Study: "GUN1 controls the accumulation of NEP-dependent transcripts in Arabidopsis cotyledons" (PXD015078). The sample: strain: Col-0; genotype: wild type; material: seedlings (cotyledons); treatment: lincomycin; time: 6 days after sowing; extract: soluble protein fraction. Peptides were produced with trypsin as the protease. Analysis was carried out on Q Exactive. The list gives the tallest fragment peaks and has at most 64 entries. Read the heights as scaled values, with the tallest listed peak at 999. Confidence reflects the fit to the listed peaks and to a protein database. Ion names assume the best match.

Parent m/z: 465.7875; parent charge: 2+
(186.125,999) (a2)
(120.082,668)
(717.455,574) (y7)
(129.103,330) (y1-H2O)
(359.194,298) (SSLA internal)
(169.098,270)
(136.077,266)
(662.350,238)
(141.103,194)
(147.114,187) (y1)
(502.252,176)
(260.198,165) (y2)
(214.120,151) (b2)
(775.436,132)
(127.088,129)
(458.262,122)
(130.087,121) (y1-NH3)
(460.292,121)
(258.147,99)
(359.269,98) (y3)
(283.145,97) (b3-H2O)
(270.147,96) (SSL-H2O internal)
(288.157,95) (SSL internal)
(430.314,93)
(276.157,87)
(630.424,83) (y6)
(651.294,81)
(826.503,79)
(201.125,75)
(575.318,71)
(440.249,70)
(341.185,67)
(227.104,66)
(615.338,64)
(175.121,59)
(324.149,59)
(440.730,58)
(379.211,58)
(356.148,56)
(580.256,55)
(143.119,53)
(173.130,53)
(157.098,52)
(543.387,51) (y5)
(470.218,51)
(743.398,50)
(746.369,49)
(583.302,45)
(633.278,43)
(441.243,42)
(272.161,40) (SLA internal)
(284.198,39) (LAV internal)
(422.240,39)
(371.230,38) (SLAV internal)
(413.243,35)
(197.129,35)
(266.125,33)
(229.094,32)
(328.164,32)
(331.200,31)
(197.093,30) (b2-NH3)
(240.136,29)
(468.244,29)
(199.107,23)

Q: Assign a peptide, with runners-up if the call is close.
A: NVSSLAVLK (very strong, 99%)

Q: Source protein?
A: Actin-interacting protein 1-2 (AIP1-2, Q9LV35), residues 326 to 334; number of other genes with the same peptide: 1.

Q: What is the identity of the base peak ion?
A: Identity of m/z 186.125: a2 - the first 2 residues (NV), charge 1+, minus CO.